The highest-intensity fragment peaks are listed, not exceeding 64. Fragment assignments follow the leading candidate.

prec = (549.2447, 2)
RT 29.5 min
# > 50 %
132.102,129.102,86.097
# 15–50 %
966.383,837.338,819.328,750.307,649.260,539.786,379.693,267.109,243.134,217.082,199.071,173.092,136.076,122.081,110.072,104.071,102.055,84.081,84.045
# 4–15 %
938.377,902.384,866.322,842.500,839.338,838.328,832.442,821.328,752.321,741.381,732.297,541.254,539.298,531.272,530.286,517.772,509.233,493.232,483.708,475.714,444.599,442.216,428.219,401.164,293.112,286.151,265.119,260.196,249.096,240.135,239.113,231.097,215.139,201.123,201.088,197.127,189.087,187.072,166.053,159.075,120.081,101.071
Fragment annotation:
84.05 → immonium E-H2O
86.10 → immonium L/I
102.06 → immonium E
132.10 → y1
243.13 → y2-H2O
286.15 → b2
649.26 → b5
732.30 → b6-H2O
750.31 → b6
819.33 → b7-H2O
837.34 → b7
902.38 → b8-CH4SO
966.38 → b8
Top hit: REM(ox)SETSEL
Conf.: 99%
Monoisotopic mass: 1096.4707 Da
Intensity explained: 35%
Source protein: Anaphase-promoting complex subunit 1 (ANAPC1, Q9H1A4)
Protein positions: 1803-1811
Species: Homo sapiens
Neutral mass: 1096.475 Da
Order not fixed by the main ion series: R1-E2, M3-E5

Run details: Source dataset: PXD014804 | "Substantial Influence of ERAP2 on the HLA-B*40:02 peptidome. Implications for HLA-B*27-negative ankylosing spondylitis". Sample origin: Homo sapiens. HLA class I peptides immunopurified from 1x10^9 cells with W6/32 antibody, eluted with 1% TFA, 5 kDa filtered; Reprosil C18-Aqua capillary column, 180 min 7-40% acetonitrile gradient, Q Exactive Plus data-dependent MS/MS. Experimental condition: strain: HMy2.C1R transfected with HLA-B*40:02; material: B lymphoblastoid cells; extract: HLA class I-bound peptides (W6/32 immunoaffinity, acid elution). The spectra come from peptides that were not subjected to protease digestion. Fragmentation = HCD.